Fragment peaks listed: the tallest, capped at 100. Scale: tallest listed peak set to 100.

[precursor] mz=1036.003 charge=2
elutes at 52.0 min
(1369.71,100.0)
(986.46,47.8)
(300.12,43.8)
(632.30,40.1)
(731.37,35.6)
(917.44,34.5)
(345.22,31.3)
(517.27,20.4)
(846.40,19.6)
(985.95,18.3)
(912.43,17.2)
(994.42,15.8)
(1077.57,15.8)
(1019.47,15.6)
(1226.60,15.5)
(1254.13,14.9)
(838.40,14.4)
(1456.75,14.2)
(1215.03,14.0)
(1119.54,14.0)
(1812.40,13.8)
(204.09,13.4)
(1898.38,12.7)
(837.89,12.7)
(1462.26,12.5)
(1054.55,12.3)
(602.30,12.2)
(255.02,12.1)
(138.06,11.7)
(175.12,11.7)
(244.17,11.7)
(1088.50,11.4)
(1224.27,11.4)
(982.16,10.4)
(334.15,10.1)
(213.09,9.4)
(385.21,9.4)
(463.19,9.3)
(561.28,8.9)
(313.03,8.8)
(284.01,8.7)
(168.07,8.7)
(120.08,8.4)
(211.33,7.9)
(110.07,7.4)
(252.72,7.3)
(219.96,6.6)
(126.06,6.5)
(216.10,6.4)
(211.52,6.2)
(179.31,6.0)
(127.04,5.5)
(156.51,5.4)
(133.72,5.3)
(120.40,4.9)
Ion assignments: 175.12: y1, 216.10: b2, 345.22: y3, 517.27: y5, 632.30: y6, 731.37: y7, 846.40: y8, 917.44: y9, 1369.71: y13, 1456.75: y14
Interpretation: SQGGGDLSPLELADVN(deam)GDGLR [confident]
Mods: deamidation on N16
Calculated monoisotopic mass: 2069.9865 Da
Explained intensity: 36%
From protein: Protein FAM234B (FAM234B, A2RU67)
Species: Homo sapiens
Neutral mass: 2069.991 Da
Order not fixed by the main ion series: S1-Q2, G3-L7, P9-L12, G17-D18, G19-L20

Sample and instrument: Source organism: Homo sapiens. MS/MS fragmentation: HCD.